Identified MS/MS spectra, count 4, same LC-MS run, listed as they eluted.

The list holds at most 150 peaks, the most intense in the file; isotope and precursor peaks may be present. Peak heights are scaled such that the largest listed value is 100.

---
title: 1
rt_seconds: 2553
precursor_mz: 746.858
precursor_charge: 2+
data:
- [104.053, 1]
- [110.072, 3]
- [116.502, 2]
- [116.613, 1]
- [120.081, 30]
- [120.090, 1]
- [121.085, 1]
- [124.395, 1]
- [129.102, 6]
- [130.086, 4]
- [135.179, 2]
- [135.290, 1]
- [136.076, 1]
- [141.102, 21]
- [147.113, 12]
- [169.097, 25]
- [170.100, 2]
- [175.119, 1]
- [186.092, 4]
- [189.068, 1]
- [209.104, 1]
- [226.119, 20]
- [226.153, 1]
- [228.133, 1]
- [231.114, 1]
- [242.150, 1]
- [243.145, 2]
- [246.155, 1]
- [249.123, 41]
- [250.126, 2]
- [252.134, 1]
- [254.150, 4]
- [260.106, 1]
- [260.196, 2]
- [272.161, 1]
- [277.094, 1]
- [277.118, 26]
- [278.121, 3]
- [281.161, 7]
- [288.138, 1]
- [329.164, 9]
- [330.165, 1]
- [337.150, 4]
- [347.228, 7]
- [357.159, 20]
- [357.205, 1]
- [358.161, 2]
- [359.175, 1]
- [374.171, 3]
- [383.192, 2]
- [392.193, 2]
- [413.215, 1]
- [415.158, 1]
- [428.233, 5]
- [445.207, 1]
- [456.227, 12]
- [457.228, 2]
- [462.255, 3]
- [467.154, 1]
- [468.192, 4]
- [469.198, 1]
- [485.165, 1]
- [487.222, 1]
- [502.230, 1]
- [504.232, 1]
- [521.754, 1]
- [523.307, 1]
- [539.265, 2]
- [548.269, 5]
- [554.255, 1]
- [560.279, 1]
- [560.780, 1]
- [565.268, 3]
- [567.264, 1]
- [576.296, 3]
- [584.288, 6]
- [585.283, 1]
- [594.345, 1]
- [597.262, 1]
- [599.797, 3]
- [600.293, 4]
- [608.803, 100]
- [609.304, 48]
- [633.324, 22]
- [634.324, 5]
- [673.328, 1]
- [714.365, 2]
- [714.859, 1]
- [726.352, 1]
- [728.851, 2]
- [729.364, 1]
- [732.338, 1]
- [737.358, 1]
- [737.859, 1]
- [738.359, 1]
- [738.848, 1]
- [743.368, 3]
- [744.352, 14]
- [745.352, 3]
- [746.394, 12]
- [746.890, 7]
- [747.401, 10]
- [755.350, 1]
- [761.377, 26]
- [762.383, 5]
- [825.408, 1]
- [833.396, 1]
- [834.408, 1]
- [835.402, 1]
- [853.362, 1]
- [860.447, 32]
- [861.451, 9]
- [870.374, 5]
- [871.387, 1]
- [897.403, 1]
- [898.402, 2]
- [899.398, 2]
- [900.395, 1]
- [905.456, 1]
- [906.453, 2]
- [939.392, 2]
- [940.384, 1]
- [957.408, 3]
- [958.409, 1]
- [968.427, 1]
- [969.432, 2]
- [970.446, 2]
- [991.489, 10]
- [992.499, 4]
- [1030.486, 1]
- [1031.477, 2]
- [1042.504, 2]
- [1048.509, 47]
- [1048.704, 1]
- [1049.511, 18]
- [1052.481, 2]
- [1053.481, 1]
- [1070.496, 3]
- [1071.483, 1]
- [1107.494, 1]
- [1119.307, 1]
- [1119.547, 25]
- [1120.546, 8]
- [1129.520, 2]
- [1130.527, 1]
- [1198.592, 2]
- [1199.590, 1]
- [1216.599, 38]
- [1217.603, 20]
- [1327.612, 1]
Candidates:
1. FEPAGMVQGNDSIK, probability 99%
Peak annotations: y1 at 147.113; y2 at 260.196; y3 at 347.228; y4 at 462.255; y5 at 576.296; y6 at 633.324; y7 at 761.377; y8 at 860.447; y9 at 991.489; y10 at 1048.509; y11 at 1119.547; y11^2+ at 560.279; y12 at 1216.599; y12^2+ at 608.803; y13^2+ at 673.328; b2 at 277.118; b3 at 374.171; b4 at 445.207; b5 at 502.230; b7 at 732.338; y1-H2O at 129.102; y1-NH3 at 130.086; y7-H2O at 743.368; y7-NH3 at 744.352; y12-H2O at 1198.592; y12-H2O^2+ at 599.797; y12-NH3^2+ at 600.293; a2 at 249.123; prec-H2O^2+ at 737.859; internal-PA-CO at 141.102; internal-PA at 169.097; internal-GM at 189.068; internal-PAG at 226.119; internal-VQ at 228.133; internal-MV at 231.114; internal-AGM at 260.106; internal-GMV at 288.138; internal-PAGM at 357.159; internal-MVQ at 359.175; internal-QGND at 415.158; internal-PAGMV at 456.227; internal-PAGMVQ at 584.288; imm(M) at 104.053; imm(F) at 120.081; imm(F) M+1 at 121.085; internal-PA M+1 at 170.100; a2 M+1 at 250.126; b2 M+1 at 278.121; internal-PAGM M+1 at 358.161; internal-PAGMV M+1 at 457.228; y11^2+ M+1 at 560.780; y12^2+ M+1 at 609.304; y6 M+1 at 634.324; prec-H2O^2+ M+1 at 738.359; y7-NH3 M+1 at 745.352; y7 M+1 at 762.383; y8 M+1 at 861.451; y9 M+1 at 992.499; y10 M+1 at 1049.511; y11 M+1 at 1120.546; y12-H2O M+1 at 1199.590; y12 M+1 at 1217.603

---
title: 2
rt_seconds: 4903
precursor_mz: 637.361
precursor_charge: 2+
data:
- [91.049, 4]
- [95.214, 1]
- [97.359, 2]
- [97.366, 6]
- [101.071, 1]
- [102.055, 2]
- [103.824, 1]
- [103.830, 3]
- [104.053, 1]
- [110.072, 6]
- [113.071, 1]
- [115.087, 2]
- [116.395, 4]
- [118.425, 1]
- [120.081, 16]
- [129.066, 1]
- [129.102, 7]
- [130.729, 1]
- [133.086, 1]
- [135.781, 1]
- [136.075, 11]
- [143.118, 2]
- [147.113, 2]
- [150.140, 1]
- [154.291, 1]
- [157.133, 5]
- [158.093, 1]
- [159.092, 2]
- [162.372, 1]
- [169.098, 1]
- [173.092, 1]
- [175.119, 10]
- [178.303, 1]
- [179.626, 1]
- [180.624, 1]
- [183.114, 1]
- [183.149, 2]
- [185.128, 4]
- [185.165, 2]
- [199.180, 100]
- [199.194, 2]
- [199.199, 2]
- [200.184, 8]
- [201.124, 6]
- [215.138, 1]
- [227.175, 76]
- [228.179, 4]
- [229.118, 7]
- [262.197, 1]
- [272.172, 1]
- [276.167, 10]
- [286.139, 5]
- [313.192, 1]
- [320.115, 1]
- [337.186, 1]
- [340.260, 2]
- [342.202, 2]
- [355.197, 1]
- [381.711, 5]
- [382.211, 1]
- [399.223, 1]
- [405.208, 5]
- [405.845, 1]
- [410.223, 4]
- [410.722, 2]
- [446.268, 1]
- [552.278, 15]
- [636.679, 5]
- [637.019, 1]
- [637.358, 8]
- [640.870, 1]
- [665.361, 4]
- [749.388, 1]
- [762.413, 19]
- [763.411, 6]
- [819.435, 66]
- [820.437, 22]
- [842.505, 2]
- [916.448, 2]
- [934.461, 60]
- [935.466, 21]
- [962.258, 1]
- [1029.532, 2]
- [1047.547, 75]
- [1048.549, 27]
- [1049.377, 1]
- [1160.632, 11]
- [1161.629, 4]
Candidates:
1. ILLDGPLFETR, probability 99%
Peak annotations: y1 at 175.119; y2 at 276.167; y3 at 405.208; y4 at 552.278; y5 at 665.361; y6 at 762.413; y6^2+ at 381.711; y7 at 819.435; y7^2+ at 410.223; y8 at 934.461; y9 at 1047.547; y10 at 1160.632; b2 at 227.175; b3 at 340.260; y1-NH3 at 158.093; y8-H2O at 916.448; y9-H2O at 1029.532; a2 at 199.180; prec^2+ at 637.358; internal-LD-CO at 201.124; internal-LD at 229.118; internal-LDG at 286.139; internal-LLD at 342.202; internal-LLDG at 399.223; imm(E) at 102.055; imm(F) at 120.081; a2 M+1 at 200.184; b2 M+1 at 228.179; y6^2+ M+1 at 382.211; y7^2+ M+1 at 410.722; y6 M+1 at 763.411; y7 M+1 at 820.437; y8 M+1 at 935.466; y9 M+1 at 1048.549; y10 M+1 at 1161.629

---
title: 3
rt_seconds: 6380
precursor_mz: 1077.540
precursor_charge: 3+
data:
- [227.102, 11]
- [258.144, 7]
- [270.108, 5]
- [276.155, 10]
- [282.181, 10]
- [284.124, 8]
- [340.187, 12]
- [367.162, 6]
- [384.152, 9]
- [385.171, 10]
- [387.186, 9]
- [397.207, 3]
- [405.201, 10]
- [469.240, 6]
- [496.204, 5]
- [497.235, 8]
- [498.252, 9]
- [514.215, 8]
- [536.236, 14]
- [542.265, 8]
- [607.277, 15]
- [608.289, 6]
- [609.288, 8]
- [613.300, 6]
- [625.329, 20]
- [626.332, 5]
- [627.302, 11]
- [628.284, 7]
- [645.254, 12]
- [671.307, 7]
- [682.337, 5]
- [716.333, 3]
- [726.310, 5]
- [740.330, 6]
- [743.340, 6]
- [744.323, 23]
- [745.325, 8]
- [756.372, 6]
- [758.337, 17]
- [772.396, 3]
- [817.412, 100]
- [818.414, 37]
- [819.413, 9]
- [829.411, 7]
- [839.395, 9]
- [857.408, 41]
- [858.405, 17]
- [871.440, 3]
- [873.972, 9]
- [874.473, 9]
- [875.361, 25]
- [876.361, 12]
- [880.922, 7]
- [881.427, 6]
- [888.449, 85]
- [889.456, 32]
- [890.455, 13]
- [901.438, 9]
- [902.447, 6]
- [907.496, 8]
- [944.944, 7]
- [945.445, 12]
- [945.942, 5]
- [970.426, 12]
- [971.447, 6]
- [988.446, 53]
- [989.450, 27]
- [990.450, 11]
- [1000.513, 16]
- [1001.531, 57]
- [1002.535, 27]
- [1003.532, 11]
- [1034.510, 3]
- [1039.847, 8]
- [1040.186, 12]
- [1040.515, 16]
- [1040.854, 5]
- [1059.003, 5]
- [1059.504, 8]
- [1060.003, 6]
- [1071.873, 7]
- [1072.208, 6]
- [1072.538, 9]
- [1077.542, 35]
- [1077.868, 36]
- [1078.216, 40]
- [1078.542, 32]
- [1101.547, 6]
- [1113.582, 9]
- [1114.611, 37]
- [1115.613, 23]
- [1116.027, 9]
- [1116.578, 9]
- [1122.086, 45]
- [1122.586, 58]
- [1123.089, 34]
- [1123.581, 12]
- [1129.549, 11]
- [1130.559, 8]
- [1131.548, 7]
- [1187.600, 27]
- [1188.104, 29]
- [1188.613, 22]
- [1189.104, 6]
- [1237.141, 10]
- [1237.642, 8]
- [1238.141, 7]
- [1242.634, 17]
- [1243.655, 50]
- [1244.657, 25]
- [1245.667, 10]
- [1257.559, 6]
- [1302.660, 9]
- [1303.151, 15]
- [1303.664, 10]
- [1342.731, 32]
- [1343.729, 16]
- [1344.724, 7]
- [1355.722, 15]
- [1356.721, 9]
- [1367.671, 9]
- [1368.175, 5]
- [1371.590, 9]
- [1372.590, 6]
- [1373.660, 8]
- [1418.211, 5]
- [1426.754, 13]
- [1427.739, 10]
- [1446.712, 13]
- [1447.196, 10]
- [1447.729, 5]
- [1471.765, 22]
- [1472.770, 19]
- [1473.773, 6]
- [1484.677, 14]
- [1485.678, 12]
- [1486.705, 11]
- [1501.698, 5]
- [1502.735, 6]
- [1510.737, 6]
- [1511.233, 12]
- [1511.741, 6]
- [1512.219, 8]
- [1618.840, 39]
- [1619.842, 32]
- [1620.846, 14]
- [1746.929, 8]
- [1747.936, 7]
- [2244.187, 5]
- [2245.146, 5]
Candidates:
1. LPEGTEMVMPGDNLKFEVELIAPIAMEEK, probability 99%
Peak annotations: y2 at 276.155; y3 at 405.201; y4 at 536.236; y5 at 607.277; y7 at 817.412; y8 at 888.449; y9 at 1001.531; y10 at 1114.611; y11 at 1243.655; y12 at 1342.731; y13 at 1471.765; y14 at 1618.840; y15 at 1746.929; y15^2+ at 873.972; y20^2+ at 1122.086; y21^2+ at 1187.600; y22^2+ at 1237.141; y23^2+ at 1302.660; y27^2+ at 1510.737; y28^3+ at 1039.847; b3 at 340.187; b4 at 397.207; b5 at 498.252; b6 at 627.302; b7 at 758.337; b8 at 857.408; b9 at 988.446; b12 at 1257.559; b13 at 1371.590; b14 at 1484.677; b17^2+ at 944.944; b19^2+ at 1059.003; y2-H2O at 258.144; y3-H2O at 387.186; y20-NH3^2+ at 1113.582; b6-H2O at 609.288; b7-H2O at 740.330; b8-H2O at 839.395; b9-H2O at 970.426; a8 at 829.411; prec-NH3^3+ at 1071.873; prec^3+ at 1077.542; internal-PE at 227.102; internal-PGD at 270.108; internal-IAP at 282.181; internal-PEG at 284.124; internal-PGDN at 384.152; internal-PEGT at 385.171; internal-PGDNL at 497.235; internal-PEGTE at 514.215; internal-PIAME at 542.265; internal-PGDNLK at 625.329; internal-PEGTEM at 645.254; internal-PIAMEE at 671.307; internal-PGDNLK M+1 at 626.332; y7 M+1 at 818.414; y7 M+2 at 819.413; b8 M+1 at 858.405; y15^2+ M+1 at 874.473; y8 M+1 at 889.456; y8 M+2 at 890.455; b17^2+ M+1 at 945.445; b17^2+ M+2 at 945.942; b9 M+1 at 989.450; b9 M+2 at 990.450; y9 M+1 at 1002.535; y9 M+2 at 1003.532; y28^3+ M+1 at 1040.186; y28^3+ M+2 at 1040.515; y28^3+ M+3 at 1040.854; b19^2+ M+1 at 1059.504; b19^2+ M+2 at 1060.003; prec-NH3^3+ M+1 at 1072.208; prec-NH3^3+ M+2 at 1072.538; prec^3+ M+1 at 1077.868; y10 M+1 at 1115.613; y20^2+ M+1 at 1122.586; y20^2+ M+2 at 1123.089; y20^2+ M+3 at 1123.581; y21^2+ M+1 at 1188.104; y21^2+ M+2 at 1188.613; y22^2+ M+1 at 1237.642; y22^2+ M+2 at 1238.141; y11 M+1 at 1244.657; y11 M+2 at 1245.667; y23^2+ M+1 at 1303.151; y23^2+ M+2 at 1303.664; y12 M+1 at 1343.729; y12 M+2 at 1344.724; b13 M+1 at 1372.590; y13 M+1 at 1472.770; y13 M+2 at 1473.773; b14 M+1 at 1485.678; y27^2+ M+1 at 1511.233; y27^2+ M+2 at 1511.741; y14 M+1 at 1619.842; y14 M+2 at 1620.846; y15 M+1 at 1747.936

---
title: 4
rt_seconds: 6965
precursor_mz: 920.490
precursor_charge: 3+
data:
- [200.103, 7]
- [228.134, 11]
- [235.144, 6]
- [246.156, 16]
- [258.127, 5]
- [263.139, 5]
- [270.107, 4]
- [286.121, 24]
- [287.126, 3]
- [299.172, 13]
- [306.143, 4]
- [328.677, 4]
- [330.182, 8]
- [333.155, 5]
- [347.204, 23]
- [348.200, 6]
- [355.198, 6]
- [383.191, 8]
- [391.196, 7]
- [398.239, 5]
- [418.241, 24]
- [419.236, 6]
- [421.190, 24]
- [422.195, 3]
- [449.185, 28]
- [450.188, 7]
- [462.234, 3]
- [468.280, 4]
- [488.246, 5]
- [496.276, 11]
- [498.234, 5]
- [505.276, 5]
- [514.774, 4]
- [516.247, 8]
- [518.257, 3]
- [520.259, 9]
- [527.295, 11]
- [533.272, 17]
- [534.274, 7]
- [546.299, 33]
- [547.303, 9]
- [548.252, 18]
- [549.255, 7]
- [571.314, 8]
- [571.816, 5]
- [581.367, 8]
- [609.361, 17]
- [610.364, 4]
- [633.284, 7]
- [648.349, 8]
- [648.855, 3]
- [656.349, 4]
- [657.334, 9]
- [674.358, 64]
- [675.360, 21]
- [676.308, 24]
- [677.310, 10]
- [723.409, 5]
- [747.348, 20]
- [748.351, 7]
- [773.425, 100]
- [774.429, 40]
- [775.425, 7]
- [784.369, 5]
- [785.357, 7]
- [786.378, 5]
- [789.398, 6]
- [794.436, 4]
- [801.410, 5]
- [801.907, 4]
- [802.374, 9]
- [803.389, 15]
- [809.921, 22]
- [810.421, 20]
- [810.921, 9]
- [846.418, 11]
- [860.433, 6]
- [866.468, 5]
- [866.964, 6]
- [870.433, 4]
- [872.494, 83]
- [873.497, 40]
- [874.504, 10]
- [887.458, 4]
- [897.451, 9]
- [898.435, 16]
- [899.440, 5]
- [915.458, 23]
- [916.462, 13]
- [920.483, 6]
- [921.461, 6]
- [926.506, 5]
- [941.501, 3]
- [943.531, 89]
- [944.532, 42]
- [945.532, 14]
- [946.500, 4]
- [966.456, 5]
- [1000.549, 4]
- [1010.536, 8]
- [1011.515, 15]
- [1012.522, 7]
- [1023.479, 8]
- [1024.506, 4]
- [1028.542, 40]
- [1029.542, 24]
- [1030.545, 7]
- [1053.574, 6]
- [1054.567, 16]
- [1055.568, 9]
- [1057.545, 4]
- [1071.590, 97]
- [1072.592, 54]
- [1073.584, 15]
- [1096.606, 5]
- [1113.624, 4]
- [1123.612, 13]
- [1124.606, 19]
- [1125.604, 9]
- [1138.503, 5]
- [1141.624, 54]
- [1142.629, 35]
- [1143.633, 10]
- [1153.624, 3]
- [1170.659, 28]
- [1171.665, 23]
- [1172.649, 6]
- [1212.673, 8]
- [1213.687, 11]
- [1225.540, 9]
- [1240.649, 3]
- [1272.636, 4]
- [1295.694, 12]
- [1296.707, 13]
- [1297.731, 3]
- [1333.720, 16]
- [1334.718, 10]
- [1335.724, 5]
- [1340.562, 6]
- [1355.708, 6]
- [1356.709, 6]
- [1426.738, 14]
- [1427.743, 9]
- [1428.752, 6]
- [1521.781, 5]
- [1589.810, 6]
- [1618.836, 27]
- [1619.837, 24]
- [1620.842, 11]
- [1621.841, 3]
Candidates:
1. LSFANPDGILLPGMYVQAVVQQATAR, probability 99%
Peak annotations: y2 at 246.156; y3 at 347.204; y4 at 418.241; y5 at 546.299; y6 at 674.358; y7 at 773.425; y8 at 872.494; y9 at 943.531; y10 at 1071.590; y11 at 1170.659; y12 at 1333.720; y14 at 1521.781; y15 at 1618.836; y15^2+ at 809.921; y16^2+ at 866.468; b5 at 533.272; b8 at 802.374; b9 at 915.458; b10 at 1028.542; b11 at 1141.624; b13 at 1295.694; b14 at 1426.738; b15 at 1589.810; y6-H2O at 656.349; y6-NH3 at 657.334; y6-H2O^2+ at 328.677; y9-NH3 at 926.506; y10-H2O at 1053.574; y10-NH3 at 1054.567; y10-H2O^2+ at 527.295; y11-NH3 at 1153.624; y15-NH3^2+ at 801.410; b3-H2O at 330.182; b5-NH3 at 516.247; b8-H2O at 784.369; b9-H2O at 897.451; b9-NH3 at 898.435; b10-H2O at 1010.536; b10-NH3 at 1011.515; b11-H2O at 1123.612; b11-NH3 at 1124.606; a5 at 505.276; a9 at 887.458; a10 at 1000.549; a11 at 1113.624; internal-QA at 200.103; internal-VQ at 228.134; internal-YV-CO at 235.144; internal-YV at 263.139; internal-PDG at 270.107; internal-PGM at 286.121; internal-VQA at 299.172; internal-SFA at 306.143; internal-FAN at 333.155; internal-PDGI at 383.191; internal-YVQ at 391.196; internal-VQAV at 398.239; internal-PGMY at 449.185; internal-YVQA at 462.234; internal-PDGIL at 496.276; internal-PGMYV at 548.252; internal-PDGILL at 609.361; internal-PGMYVQ at 676.308; internal-PGM M+1 at 287.126; internal-PGMY M+1 at 450.188; b5 M+1 at 534.274; y5 M+1 at 547.303; internal-PGMYV M+1 at 549.255; internal-PDGILL M+1 at 610.364; y6 M+1 at 675.360; internal-PGMYVQ M+1 at 677.310; y7 M+1 at 774.429; y15-NH3^2+ M+1 at 801.907; y15^2+ M+1 at 810.421; y15^2+ M+2 at 810.921; y16^2+ M+1 at 866.964; y8 M+1 at 873.497; y8 M+2 at 874.504; b9-NH3 M+1 at 899.440; b9 M+1 at 916.462; y9 M+1 at 944.532; y9 M+2 at 945.532; b10-NH3 M+1 at 1012.522; b10 M+1 at 1029.542; b10 M+2 at 1030.545; y10-NH3 M+1 at 1055.568; y10 M+1 at 1072.592; b11-NH3 M+1 at 1125.604; b11 M+1 at 1142.629; b11 M+2 at 1143.633; y11 M+1 at 1171.665; b13 M+1 at 1296.707; y12 M+1 at 1334.718; y12 M+2 at 1335.724; b14 M+1 at 1427.743; b14 M+2 at 1428.752; y15 M+1 at 1619.837; y15 M+2 at 1620.842; y15 M+3 at 1621.841

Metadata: The sample comes from Paracoccus denitrificans SD1. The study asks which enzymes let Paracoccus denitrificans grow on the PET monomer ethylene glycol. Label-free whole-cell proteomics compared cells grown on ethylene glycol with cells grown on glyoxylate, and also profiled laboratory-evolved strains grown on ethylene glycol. Experimental condition: material: cells. Digestion of the proteins employed trypsin. Run on Orbitrap Exploris 480, fragmented with HCD.